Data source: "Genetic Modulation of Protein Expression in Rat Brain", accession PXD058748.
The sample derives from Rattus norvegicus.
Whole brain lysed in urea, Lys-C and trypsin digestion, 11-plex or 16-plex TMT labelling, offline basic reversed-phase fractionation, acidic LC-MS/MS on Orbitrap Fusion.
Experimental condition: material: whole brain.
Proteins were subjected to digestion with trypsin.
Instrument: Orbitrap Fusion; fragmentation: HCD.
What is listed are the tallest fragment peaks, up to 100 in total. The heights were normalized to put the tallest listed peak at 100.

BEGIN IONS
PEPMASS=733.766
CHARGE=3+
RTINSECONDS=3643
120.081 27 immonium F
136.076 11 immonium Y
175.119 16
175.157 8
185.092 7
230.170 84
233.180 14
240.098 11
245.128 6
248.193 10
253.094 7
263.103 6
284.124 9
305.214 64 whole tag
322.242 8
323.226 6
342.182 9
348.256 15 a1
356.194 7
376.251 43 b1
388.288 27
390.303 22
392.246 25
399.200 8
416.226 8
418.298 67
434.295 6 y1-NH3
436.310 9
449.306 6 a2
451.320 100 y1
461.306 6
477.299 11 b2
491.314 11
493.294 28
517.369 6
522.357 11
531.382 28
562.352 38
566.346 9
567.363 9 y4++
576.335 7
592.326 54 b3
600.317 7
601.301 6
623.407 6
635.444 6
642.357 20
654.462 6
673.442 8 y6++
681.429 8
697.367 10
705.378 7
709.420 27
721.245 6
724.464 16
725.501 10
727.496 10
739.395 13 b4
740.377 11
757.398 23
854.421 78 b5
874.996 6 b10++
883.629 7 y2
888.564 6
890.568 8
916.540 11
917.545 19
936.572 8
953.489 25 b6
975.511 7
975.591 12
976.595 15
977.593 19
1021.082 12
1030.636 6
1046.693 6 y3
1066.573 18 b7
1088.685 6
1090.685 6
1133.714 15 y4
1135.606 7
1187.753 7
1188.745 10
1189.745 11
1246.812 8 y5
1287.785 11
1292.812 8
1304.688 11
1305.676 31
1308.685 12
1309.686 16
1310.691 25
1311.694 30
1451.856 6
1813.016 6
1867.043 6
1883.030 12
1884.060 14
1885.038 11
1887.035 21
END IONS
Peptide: (tmtpro)-ATDFDVLSYK(tmtpro)K(tmtpro)
Chance of being right: 99%
Lower-ranked matches: none found
Formula: C83[13C]21H166N16[15N]6O28; Share of listed intensity explained: 33%; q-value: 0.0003; Protein's organism: Rattus norvegicus; Neutral mass: 2198.276 Da